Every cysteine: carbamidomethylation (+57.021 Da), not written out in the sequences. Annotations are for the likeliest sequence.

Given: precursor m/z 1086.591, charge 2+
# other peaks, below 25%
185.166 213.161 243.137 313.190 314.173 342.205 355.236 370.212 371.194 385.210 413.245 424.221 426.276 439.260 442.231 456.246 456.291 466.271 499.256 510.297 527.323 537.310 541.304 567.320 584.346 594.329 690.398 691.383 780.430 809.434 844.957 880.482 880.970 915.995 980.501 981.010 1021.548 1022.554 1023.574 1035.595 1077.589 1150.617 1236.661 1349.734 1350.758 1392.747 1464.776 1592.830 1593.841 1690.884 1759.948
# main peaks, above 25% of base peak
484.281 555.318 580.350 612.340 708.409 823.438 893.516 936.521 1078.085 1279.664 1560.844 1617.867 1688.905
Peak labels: 370.212 (y3), 580.350 (y5), 708.409 (y6), 823.438 (y7), 936.521 (y8), 1035.595 (y9), 1150.617 (y10), 1279.664 (y11), 1392.747 (y12), 1560.844 (y14), 1617.867 (y15), 809.434 (y15(2+)), 1688.905 (y16), 844.957 (y16(2+)), 1759.948 (y17), 880.482 (y17(2+)), 915.995 (y18(2+)), 980.501 (y19(2+)), 213.161 (b2), 342.205 (b3), 413.245 (b4), 484.281 (b5), 555.318 (b6), 612.340 (b7), 780.430 (b9), 893.516 (b10), 1022.554 (b11), 1236.661 (b13), 1349.734 (b14), 1464.776 (b15), 1592.830 (b16), 690.398 (y6-H2O), 466.271 (b5-H2O), 537.310 (b6-H2O), 594.329 (b7-H2O), 691.383 (b8-H2O), 185.166 (a2), 527.323 (a6), 584.346 (a7), 1077.589 (precursor-H2O(2+)), 1078.085 (precursor-NH3(2+)), 243.137 (internal LE), 314.173 (internal LEA), 385.210 (internal LEAA), 456.246 (internal VLDQ), 981.010 (y19(2+) isotope), 1593.841 (b16 isotope)
Possible identities: {"VLEAAAGPALEDVLDQPLHTL": "99%"}
Molecular formula: C97H158N24O32; Monoisotopic mass: 2171.1474 Da; Protein's organism: Homo sapiens; Order not shown by the fragments: V1-L2, P8-A9, P17-L18, H19-L21

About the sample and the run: This sample is of Homo sapiens origin. Spectra were acquired by HCD fragmentation.